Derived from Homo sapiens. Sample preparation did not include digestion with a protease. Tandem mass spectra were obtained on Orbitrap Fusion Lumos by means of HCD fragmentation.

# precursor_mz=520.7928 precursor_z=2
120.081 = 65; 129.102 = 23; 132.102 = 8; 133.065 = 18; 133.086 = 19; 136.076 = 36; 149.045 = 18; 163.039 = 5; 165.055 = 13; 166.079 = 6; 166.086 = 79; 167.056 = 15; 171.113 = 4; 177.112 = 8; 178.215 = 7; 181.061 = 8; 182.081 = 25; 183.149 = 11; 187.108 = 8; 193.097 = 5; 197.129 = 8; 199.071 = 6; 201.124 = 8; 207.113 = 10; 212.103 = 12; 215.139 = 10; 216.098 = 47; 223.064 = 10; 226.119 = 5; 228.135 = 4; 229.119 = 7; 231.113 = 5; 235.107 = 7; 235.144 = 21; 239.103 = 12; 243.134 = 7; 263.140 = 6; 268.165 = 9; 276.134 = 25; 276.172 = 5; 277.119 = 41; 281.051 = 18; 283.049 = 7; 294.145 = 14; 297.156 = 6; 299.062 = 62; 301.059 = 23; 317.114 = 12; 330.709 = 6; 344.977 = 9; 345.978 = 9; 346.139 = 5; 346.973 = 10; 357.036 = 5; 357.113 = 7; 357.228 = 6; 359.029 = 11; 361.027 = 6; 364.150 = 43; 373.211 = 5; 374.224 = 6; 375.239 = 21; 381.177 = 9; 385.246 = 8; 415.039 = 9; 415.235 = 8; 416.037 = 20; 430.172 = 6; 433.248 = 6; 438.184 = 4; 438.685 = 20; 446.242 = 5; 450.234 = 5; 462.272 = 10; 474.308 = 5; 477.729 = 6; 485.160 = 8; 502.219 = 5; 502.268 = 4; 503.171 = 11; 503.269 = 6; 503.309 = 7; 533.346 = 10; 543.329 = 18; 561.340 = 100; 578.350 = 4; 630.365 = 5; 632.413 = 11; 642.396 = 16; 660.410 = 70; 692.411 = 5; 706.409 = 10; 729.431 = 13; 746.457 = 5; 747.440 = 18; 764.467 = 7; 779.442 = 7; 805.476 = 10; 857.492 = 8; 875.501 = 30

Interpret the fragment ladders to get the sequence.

Charge 2+ and m/z 520.7928 put the neutral mass of the precursor at 1039.571 Da.

y fragments, read from the C-terminus, starting with one water and one proton (19.018):
y1 166.086: +147.068 = F
y2 294.145: +128.059 = Q
y3 381.177: +87.032 = S
Last y ion to whole peptide (MH+): 659.40 = an unresolved gap

Take a proton (1.007) as the start and read the b series from the N-terminus:
b2 276.172: +275.165 = tentatively F + K, order unknown
b3 375.239: +99.067 = V
b4 462.272: +87.033 = S
b5 561.340: +99.068 = V
b6 660.410: +99.070 = V
b7 747.440: +87.030 = S
b8 875.501: +128.061 = Q
Last b -> MH+ - H2O (whole peptide): 147.07 = F

Reading, N- to C-terminus: {275.165}VSVVSQF (unresolved stretches are given as masses).

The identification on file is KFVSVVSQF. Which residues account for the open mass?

Gap 275.165 -> KF (275.163)
Its calculated mass is 1039.570 Da, and the precursor gives 1039.571.

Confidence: almost certain
Fragment matches: 561.340 -> b5+, 166.086 -> y1+, 660.410 -> b6+, 120.081 -> immonium F, 364.150 -> y3-NH3+, 277.119 -> y2-NH3+, 875.501 -> b8+, 276.134 -> y2-H2O+, 375.239 -> b3+, 747.440 -> b7+, 543.329 -> b5-H2O+, 642.396 -> b6-H2O+, 294.145 -> y2+, 729.431 -> b7-H2O+, 632.413 -> a6+, 533.346 -> a5+, 462.272 -> b4+, 381.177 -> y3+, 857.492 -> b8-H2O+, 385.246 -> internal VSVV, 433.248 -> internal FVSV, 374.224 -> b7++, 357.228 -> b3-H2O+, 330.709 -> b6++, 373.211 -> internal SVVS, 276.172 -> b2+